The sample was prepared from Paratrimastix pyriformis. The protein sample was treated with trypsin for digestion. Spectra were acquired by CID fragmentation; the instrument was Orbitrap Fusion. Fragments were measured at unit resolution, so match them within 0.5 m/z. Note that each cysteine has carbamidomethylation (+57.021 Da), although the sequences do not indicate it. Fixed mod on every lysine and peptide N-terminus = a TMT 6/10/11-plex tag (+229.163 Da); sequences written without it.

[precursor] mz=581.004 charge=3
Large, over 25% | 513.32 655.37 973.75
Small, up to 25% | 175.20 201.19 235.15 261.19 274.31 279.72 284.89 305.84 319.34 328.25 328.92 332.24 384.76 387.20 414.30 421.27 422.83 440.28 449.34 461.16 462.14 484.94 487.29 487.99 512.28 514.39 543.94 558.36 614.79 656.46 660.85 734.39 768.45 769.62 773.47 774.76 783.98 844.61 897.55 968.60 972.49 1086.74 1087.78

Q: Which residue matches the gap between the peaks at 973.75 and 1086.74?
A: Delta = 112.99; match: leucine or isoleucine (L/I) (residue mass 113.08).

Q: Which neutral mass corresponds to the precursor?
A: The calculation (m/z − 1.00728) × 3 returns 1739.990 Da.

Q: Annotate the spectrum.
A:
- y1 +R, 175.20
- y3 +FV, 421.27
- y4 +H, 558.36
- y4++, 279.72
- y5 +P, 655.37
- y5++, 328.25
- y6 +I, 768.45
- y6++, 384.76
- y7 +E, 897.55
- y7++, 449.34
- y8 +A, 968.60
- y8++, 484.94
- y10++ +PY, 614.79
- b2 +IA, 414.30
- b3 +V, 513.32
- b4++ +P, 305.84
- b5 +Y, 773.47
- b6 +A, 844.61
- b6++, 422.83
- b7 +E, 973.75
- b7++, 487.29
- b8 +I, 1086.74
- b8++, 543.94
- b10++ +PH, 660.85
- b11++ +F, 734.39
- b12++ +V, 783.98
- y12-H2O+++, 461.16
- b3 M+1, 514.39
- y5 M+1, 656.46
- y6 M+1, 769.62
- b8 M+1, 1087.78

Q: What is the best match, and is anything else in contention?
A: IAVPYAEIPHFVR (confidence 99%)

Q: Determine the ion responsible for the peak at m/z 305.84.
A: mz=305.84; ion=b4++; description=the first 4 residues (IAVP), charge 2+

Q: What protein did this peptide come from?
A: Purine nucleoside phosphorylase (PAPYR_1748, A0ABQ8UR69), residues 51 to 63.